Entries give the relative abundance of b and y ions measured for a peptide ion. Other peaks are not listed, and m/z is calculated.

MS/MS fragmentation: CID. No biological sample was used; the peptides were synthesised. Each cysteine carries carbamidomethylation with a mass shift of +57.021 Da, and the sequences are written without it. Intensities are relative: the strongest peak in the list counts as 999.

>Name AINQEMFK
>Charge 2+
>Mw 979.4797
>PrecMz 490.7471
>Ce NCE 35
m/z интенсивность отнесение
147.113 50 y1
185.128 180 b2
277.636 60 y4 2+
294.181 130 y2
299.171 40 b3
341.665 30 y5 2+
398.687 230 y6 2+
425.222 80 y3
427.230 40 b4
455.229 100 y7 2+
554.264 90 y4
556.273 50 b5
682.323 90 y5
687.313 110 b6
796.366 999 y6
834.381 170 b7

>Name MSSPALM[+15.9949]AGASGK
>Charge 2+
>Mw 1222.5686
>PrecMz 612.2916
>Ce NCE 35
m/z интенсивность отнесение
204.134 14 y2
219.080 55 b2
291.166 55 y3
306.112 42 b3
362.203 28 y4
375.694 28 y8 2+
411.213 28 y9 2+
419.225 69 y5
459.739 943 y10 2+
474.202 28 b5
490.262 139 y6
503.255 999 y11 2+
546.771 83 y12 2+
587.286 42 b6
637.297 194 y7
734.321 42 b7
750.381 236 y8
805.358 28 b8
821.419 83 y9
918.471 624 y10
933.417 55 b10
1005.503 208 y11
1020.449 28 b11
1092.535 97 y12

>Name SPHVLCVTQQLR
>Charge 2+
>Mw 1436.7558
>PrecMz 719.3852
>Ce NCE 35
m/z интенсивность отнесение
416.262 10 y3
421.219 10 b4
534.303 20 b5
544.320 20 y4
627.343 999 y10 2+
645.368 30 y5
675.869 10 y11 2+
744.436 10 y6
793.403 20 b7
904.467 70 y7
1017.551 170 y8
1116.619 50 y9
1263.651 10 b11